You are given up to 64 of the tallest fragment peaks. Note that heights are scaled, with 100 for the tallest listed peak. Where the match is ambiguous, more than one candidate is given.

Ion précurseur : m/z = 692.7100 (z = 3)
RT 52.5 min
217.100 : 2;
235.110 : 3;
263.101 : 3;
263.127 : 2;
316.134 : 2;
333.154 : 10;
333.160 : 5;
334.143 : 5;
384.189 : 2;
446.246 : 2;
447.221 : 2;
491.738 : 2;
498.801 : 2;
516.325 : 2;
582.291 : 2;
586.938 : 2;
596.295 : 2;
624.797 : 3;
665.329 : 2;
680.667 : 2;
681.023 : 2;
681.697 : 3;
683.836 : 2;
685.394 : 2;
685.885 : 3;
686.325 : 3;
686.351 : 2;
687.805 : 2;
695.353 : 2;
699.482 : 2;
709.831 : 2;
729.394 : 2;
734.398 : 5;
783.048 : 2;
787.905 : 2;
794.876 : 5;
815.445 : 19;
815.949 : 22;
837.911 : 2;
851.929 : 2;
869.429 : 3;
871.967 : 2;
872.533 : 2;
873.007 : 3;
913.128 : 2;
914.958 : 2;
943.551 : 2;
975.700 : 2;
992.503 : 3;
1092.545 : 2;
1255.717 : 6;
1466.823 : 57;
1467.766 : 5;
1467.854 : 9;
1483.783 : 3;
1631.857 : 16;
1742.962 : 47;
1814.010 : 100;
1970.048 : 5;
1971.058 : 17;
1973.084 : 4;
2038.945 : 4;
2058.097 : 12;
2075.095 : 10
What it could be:
#1 N[+0.9840]FAIYPNPSKDEVNILLK	fair, 75%
#2 NFAIYPNPSKDEVNILLK with an M+1 precursor	speculative, 20%
Measured neutral mass: 2075.108 Da
Assigned peaks, assuming the first:
235.11 → a2
263.10 → b2
316.13 → b3-H2O
334.14 → b3
447.22 → b4
624.80 → b11^2
685.39 → y12^2
699.48 → y6
815.45 → y14^2
815.95 → y14^2 13C
943.55 → y8
1255.72 → y11
1466.82 → y13
1742.96 → y15
1814.01 → y16

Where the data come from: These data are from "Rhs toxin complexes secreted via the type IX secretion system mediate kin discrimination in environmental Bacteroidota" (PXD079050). Species: Chryseobacterium nematophagum. Conditions of this sample: material: culture supernatant (secreted proteins); genotype: wild type; time: overnight culture; extract: TCA precipitation. Protease for the digest: trypsin. Source instrument: timsTOF HT.